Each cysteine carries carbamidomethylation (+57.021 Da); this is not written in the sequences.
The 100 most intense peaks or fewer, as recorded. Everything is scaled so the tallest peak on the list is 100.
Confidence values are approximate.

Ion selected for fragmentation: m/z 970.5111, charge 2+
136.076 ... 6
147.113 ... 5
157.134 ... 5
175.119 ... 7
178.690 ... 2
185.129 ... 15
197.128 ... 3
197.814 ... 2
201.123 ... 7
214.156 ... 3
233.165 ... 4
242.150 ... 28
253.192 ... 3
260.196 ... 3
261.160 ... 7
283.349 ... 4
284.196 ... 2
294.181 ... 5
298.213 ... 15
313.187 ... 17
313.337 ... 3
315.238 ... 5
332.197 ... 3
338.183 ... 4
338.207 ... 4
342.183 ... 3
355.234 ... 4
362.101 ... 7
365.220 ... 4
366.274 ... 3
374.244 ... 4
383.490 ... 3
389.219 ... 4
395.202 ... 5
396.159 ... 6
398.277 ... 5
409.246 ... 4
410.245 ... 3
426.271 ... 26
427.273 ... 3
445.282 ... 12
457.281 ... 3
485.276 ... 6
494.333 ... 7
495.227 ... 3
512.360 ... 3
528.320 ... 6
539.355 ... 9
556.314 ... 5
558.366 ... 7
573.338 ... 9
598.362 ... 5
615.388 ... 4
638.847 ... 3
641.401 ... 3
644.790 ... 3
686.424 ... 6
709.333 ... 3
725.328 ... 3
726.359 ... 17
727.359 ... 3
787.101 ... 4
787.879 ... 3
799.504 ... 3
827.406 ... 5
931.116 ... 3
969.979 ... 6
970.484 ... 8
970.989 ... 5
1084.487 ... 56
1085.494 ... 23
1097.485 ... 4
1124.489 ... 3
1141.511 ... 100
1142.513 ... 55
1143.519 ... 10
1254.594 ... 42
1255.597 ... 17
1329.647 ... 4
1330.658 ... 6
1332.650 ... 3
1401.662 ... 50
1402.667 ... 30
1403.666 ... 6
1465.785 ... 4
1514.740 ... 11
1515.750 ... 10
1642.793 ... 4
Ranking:
  LALQIFLGPCTPYQYR, probability 99%
Monoisotopic mass: 1939.0026 Da
Error: +2.6 ppm
Intensity explained: 74%
Bonds covered: 11 of 15
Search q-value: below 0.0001
Protein: Flavin-containing monooxygenase (LOC127350579, A0A8C4DPE2)
Species: Dicentrarchus labrax
Measured neutral mass: 1939.008 Da
Ion assignments:
m/z 136.08: immonium Y
m/z 157.13: a2
m/z 175.12: y1
m/z 185.13: b2
m/z 214.16: int LQ-CO
m/z 233.17: int IF-CO
m/z 242.15: int LQ
m/z 261.16: int IF
m/z 298.21: b3
m/z 313.19: int ALQ
m/z 338.18: y2
m/z 355.23: int LQI
m/z 374.24: int IFL
m/z 389.22: int QIF
m/z 398.28: a4
m/z 409.25: b4-NH3
m/z 426.27: b4
m/z 427.27: b4 isotope
m/z 539.36: b5
m/z 686.42: b6
m/z 709.33: y5-NH3
m/z 726.36: y5
m/z 727.36: y5 isotope
m/z 799.50: b7
m/z 827.41: y6
m/z 1084.49: y8
m/z 1085.49: y8 isotope
m/z 1124.49: y9-NH3
m/z 1141.51: y9
m/z 1142.51: y9 isotope
m/z 1143.52: y9 2nd isotope
m/z 1254.59: y10
m/z 1255.60: y10 isotope
m/z 1401.66: y11
m/z 1402.67: y11 isotope
m/z 1403.67: y11 2nd isotope
m/z 1514.74: y12
m/z 1515.75: y12 isotope
m/z 1642.79: y13

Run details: The sample under study is from Dicentrarchus labrax. Sample details: material: liver; time: 85 days of feeding. Proteins were digested with trypsin. MS used: Q Exactive.